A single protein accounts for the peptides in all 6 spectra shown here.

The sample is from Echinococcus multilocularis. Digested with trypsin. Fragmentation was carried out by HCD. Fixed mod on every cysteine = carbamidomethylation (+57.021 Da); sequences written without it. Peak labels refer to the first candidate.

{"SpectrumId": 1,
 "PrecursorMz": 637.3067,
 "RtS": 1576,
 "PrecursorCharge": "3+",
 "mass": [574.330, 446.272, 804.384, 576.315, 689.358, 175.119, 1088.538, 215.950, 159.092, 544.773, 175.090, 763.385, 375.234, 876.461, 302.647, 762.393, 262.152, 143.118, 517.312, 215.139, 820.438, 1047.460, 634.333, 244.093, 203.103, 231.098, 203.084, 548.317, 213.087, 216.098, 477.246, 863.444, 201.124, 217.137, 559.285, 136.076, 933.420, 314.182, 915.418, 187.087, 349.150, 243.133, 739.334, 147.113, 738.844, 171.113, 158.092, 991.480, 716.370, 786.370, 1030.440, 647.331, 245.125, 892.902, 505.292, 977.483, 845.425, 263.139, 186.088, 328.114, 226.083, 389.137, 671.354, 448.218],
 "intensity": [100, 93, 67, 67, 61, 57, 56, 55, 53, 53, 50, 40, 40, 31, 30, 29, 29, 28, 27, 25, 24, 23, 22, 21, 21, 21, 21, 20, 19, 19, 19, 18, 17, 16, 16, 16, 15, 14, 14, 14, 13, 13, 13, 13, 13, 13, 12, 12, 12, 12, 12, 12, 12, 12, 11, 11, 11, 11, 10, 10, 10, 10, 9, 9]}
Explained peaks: 175.119 = y_1, 262.152 = y_2, 375.234 = y_3, 446.272 = y_4, 517.312 = y_5, 574.330 = y_6, 689.358 = y_7, 804.384 = y_8, 933.420 = y_9, 1047.460 = y_10, 314.182 = b_3, 477.246 = b_4, 576.315 = b_5, 762.393 = b_6, 863.444 = b_7, 977.483 = b_8, 158.092 = y_1-NH3, 245.125 = y_2-NH3, 786.370 = y_8-H2O, 915.418 = y_9-H2O, 1030.440 = y_10-NH3, 559.285 = b_5-NH3, 845.425 = b_7-H2O, 548.317 = a_5, 186.088 = int GQ, 201.124 = int LS, 216.098 = int TN, 226.083 = int NE-H2O, 244.093 = int NE, 263.139 = int YV, 349.150 = int GQY, 448.218 = int GQYV, 136.076 = immonium Y, 159.092 = immonium W
Match: KGQYVWTNEDDGAALSR 0.99
Likely co-fragmented peptide: AMTEGTDDPDLEEAMKR [z=3] - 203.084 = b_2, 505.292 = y_4, 634.333 = y_5, 876.461 = y_7, 1088.538 = y_9

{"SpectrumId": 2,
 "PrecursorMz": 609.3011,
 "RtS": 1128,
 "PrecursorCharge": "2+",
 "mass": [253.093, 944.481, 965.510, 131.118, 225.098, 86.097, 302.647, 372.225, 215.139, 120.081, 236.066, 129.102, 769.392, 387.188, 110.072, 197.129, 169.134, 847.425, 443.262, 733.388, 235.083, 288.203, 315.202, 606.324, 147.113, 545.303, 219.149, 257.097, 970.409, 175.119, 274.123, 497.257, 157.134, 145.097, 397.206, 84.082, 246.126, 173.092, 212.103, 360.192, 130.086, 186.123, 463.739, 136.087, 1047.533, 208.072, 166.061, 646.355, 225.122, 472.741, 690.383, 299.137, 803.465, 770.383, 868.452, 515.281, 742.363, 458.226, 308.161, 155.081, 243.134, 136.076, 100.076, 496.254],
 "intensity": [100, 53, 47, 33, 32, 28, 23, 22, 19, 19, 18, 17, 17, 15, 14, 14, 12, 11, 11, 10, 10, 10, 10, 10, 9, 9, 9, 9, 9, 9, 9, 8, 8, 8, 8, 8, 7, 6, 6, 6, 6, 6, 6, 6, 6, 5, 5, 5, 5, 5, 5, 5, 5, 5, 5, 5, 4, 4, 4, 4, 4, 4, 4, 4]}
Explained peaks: 147.113 = y_1, 315.202 = y_3, 372.225 = y_4, 443.262 = y_5, 606.324 = y_6, 769.392 = y_7, 868.452 = y_8, 965.510 = y_9, 253.093 = b_2, 129.102 = y_1-H2O, 130.086 = y_1-NH3, 235.083 = b_2-H2O, 225.098 = a_2, 360.192 = int PVY, 84.082 = immonium K-NH3, 110.072 = immonium H, 136.076 = immonium Y
Match: DHPVYYAGPAK 0.99

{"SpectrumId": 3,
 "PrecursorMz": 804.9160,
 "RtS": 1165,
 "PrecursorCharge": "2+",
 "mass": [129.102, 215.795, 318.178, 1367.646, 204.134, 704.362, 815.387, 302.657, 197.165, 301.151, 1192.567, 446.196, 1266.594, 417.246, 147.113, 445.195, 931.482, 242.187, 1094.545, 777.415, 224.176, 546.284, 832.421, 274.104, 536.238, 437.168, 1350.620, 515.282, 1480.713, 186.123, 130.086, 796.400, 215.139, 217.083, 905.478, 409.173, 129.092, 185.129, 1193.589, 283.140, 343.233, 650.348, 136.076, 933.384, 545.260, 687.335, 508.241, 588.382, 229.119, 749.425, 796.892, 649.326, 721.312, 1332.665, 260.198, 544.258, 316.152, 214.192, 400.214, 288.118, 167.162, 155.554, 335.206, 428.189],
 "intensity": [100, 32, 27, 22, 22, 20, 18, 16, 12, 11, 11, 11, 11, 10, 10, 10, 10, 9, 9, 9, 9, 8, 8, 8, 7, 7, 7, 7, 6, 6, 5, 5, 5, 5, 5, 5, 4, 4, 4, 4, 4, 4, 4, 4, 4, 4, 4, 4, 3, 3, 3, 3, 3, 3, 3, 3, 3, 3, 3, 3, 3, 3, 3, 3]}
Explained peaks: 147.113 = y_1, 204.134 = y_2, 318.178 = y_3, 417.246 = y_4, 546.284 = y_5, 704.362 = y_7, 832.421 = y_8, 931.482 = y_9, 1094.545 = y_10, 1266.594 = y_12, 1367.646 = y_13, 1480.713 = y_14, 242.187 = b_2, 343.233 = b_3, 515.282 = b_5, 777.415 = b_7, 905.478 = b_8, 129.102 = y_1-H2O, 130.086 = y_1-NH3, 186.123 = y_2-H2O, 301.151 = y_3-NH3, 400.214 = y_4-NH3, 687.335 = y_7-NH3, 815.387 = y_8-NH3, 1350.620 = y_13-NH3, 224.176 = b_2-H2O, 214.192 = a_2, 796.400 = prec-NH3++, 215.139 = int IT, 229.119 = int EV, 274.104 = int TGD, 288.118 = int GTE, 437.168 = int TGDY, 136.076 = immonium Y
Match: KITGDYVQGTEVNGK 0.99

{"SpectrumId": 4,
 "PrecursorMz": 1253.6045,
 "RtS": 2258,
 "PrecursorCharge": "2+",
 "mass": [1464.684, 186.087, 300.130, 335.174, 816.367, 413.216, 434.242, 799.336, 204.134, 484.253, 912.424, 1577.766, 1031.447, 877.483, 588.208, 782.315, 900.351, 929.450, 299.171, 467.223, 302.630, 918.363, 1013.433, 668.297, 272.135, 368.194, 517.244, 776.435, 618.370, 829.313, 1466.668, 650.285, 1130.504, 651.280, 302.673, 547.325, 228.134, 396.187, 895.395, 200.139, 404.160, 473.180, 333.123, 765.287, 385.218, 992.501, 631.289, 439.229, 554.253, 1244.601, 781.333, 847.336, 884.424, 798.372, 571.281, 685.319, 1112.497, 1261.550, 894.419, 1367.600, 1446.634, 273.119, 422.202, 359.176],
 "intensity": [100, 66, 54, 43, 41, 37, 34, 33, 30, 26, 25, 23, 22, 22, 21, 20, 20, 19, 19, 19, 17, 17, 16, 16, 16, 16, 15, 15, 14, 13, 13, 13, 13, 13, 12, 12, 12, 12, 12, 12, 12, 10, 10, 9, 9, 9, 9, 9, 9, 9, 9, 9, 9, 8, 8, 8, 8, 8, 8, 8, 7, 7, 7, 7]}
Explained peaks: 204.134 = y_2, 335.174 = y_3, 434.242 = y_4, 547.325 = y_5, 618.370 = y_6, 776.435 = y_8, 877.483 = y_9, 992.501 = y_10, 1464.684 = y_14, 1577.766 = y_15, 186.087 = b_2, 300.130 = b_3, 413.216 = b_4, 484.253 = b_5, 571.281 = b_6, 685.319 = b_7, 816.367 = b_8, 929.450 = b_9, 396.187 = b_4-NH3, 467.223 = b_5-NH3, 554.253 = b_6-NH3, 668.297 = b_7-NH3, 799.336 = b_8-NH3, 912.424 = b_9-NH3, 272.135 = a_3, 385.218 = a_4, 1244.601 = prec-H2O++, 200.139 = int NI-CO, 228.134 = int NI, 273.119 = int ASN, 299.171 = int ANI, 333.123 = int SNM, 359.176 = int NMI, 404.160 = int ASNM, 473.180 = int PSCQ, 588.208 = int PSCQD
Match: NANIASNMILPSCQDTGTAIVMGK 0.99

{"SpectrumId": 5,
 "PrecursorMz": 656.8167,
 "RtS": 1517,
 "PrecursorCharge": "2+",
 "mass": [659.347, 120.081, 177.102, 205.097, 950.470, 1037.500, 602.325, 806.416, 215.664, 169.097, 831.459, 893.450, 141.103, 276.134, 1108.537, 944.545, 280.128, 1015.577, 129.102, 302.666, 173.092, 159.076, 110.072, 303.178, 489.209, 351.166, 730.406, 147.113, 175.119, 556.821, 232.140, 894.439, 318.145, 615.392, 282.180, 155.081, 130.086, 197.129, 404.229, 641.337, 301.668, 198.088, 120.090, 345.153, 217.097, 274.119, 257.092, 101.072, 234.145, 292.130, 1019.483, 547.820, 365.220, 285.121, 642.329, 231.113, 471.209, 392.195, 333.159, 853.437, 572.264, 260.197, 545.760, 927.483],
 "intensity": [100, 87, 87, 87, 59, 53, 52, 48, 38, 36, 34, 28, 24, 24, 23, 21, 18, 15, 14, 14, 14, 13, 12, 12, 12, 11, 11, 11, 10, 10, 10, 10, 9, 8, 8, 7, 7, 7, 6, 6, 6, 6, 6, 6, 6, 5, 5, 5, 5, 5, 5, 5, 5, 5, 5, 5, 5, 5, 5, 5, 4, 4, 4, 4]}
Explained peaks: 175.119 = y_1, 232.140 = y_2, 303.178 = y_3, 404.229 = y_4, 602.325 = y_6, 659.347 = y_7, 806.416 = y_8, 893.450 = y_9, 950.470 = y_10, 1037.500 = y_11, 1108.537 = y_12, 205.097 = b_2, 276.134 = b_3, 641.337 = y_7-H2O, 1019.483 = y_11-H2O, 345.153 = b_4-H2O, 489.209 = b_6-H2O, 177.102 = a_2, 155.081 = int GP, 159.076 = int AS, 173.092 = int TA, 274.119 = int GSF-H2O, 292.130 = int GSF, 120.081 = immonium F
Match: GFASGSFGPTTAGR 0.99
Likely co-fragmented peptide: EAPALTDQQVIK [z=2] - 147.113 = y_1, 260.197 = y_2, 730.406 = y_6, 831.459 = y_7, 944.545 = y_8, 1015.577 = y_9

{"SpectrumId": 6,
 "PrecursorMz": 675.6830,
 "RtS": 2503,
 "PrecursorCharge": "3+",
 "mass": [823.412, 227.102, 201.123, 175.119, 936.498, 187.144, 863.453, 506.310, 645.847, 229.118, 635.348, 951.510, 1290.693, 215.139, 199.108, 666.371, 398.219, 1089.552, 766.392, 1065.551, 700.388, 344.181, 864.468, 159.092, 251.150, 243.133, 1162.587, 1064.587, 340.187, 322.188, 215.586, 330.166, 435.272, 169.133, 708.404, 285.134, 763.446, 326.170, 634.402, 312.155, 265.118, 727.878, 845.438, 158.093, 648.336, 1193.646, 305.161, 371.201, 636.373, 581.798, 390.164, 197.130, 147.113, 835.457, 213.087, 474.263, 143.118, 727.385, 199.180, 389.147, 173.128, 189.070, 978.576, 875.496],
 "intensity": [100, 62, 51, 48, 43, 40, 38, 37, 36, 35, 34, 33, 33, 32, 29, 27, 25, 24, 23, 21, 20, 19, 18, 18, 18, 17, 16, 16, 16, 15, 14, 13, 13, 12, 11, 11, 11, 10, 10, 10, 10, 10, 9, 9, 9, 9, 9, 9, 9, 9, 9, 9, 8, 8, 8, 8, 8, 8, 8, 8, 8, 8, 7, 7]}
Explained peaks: 175.119 = y_1, 322.188 = y_2, 435.272 = y_3, 506.310 = y_4, 635.348 = y_5, 766.392 = y_6, 823.412 = y_7, 936.498 = y_8, 1162.587 = y_10, 581.798 = y_10++, 700.388 = b_6, 863.453 = b_7, 1089.552 = b_9, 158.093 = y_1-NH3, 305.161 = y_2-NH3, 340.187 = b_3-NH3, 845.438 = b_7-H2O, 835.457 = a_7, 312.155 = int VET-H2O, 326.170 = int ETL-H2O, 330.166 = int VET, 344.181 = int ETL, 389.147 = int GMEA, 390.164 = int EYP
Match: KVETLEYPELGMEAIFR 0.99

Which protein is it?
fumarate hydratase (EmuJ_000256500, A0A087W2H9).

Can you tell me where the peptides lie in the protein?
KITGDYVQGTEVNGK (46-60), NANIASNMILPSCQDTGTAIVMGK (116-139), KGQYVWTNEDDGAALSR (140-156), DHPVYYAGPAK (439-449), GFASGSFGPTTAGR (453-466), KVETLEYPELGMEAIFR (522-538).

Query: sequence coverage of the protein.
98 of 563 residues, which is 17%.